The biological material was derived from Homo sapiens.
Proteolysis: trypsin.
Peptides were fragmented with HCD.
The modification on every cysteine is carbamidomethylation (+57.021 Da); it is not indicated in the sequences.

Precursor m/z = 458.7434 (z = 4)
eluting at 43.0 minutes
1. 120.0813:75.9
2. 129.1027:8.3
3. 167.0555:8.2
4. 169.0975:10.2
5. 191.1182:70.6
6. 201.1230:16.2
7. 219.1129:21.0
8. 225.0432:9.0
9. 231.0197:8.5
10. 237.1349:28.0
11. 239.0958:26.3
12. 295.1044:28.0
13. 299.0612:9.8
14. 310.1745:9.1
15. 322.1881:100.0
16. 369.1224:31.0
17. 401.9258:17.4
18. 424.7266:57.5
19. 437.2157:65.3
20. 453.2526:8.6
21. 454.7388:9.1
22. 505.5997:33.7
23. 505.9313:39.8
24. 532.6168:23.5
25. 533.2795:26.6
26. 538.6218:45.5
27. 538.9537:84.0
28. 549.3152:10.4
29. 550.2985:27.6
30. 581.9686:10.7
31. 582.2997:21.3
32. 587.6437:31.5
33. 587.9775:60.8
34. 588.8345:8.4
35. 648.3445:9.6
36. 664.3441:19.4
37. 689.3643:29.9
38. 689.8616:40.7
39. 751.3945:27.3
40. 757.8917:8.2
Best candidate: AFVHSDAAKQINIDFR
P(correct): 99%
Runners-up: -
Formula: C82H126N24O24
Precursor mass error: +3.7 ppm
Matched intensity: 69%
From protein: Regulator of G-protein signaling 1 (RGS1, Q08116)
Position in protein: 139-154
Organism: Homo sapiens
Neutral mass: 1830.944 Da
Order not fixed by the main ion series: S5-K9, Q10-I11, F15-R16
Interpreted peaks: y2 = 322.1881, y3 = 437.2157, y4 = 550.2985, y5 = 664.3441, y7++ = 453.2526, y12++ = 689.3643, y13++ = 757.8917, y13+++ = 505.5997, y14+++ = 538.6218, y15+++ = 587.6437, b2 = 219.1129, y4-NH3 = 533.2795, b13-NH3++ = 689.8616, a2 = 191.1182, int. VH = 237.1349, imm(F) = 120.0813, y13+++ isotope = 505.9313, y14+++ isotope = 538.9537, y15+++ isotope = 587.9775